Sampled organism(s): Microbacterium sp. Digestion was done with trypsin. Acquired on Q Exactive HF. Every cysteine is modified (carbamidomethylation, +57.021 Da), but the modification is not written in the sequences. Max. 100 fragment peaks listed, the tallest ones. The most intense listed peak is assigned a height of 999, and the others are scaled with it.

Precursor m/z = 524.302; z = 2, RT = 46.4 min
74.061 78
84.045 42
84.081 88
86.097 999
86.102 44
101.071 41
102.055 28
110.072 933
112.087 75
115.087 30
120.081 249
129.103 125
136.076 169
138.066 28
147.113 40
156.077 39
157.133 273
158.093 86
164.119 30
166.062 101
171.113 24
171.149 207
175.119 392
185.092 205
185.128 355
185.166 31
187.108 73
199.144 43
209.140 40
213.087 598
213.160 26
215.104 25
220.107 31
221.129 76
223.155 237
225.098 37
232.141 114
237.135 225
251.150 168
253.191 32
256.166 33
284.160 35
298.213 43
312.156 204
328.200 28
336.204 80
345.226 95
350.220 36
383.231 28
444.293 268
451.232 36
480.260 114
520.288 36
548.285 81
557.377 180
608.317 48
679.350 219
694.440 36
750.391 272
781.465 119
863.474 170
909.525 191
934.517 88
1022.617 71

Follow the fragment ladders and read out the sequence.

Precursor neutral mass is 1046.589 Da (m/z 524.302, charge state 2+).

Beginning at water plus a proton (19.018), read the y ions from the C-terminus:
y1 175.119: +156.101 = R
y? 480.260: +305.141 = residues not identified by this step
y? 608.317: +128.057 = Q
y? 679.350: +71.033 = A
y? 750.391: +71.041 = A
y? 863.474: +113.083 = L/I
y? 934.517: +71.043 = A
Step from the last y ion to MH+: 113.08 = L/I

The b ladder begins at 1.007 (a proton) and is read from the N-terminus:
b2 185.128: +184.121 = possibly A + L/I
b3 298.213: +113.085 = L/I

Result: LALAAQ[305.141]R, incomplete where a mass is shown. L = Leu or Ile.

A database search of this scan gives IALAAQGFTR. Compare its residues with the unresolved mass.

305.141 = GFT (calculated 305.138)
Total: 1046.587 Da calculated, 1046.589 Da from the precursor.

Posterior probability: 99%
Labelled peaks:
mz,ion
74.061,immonium T
84.045,immonium Q-17
86.097,immonium L/I
101.071,immonium Q
112.087,immonium R-17
120.081,immonium F
157.133,a2
158.093,y1-17
175.119,y1
185.128,b2
256.166,internal ALA
298.213,b3
480.260,y4
608.317,y5
679.350,y6
750.391,y7
863.474,y8
934.517,y9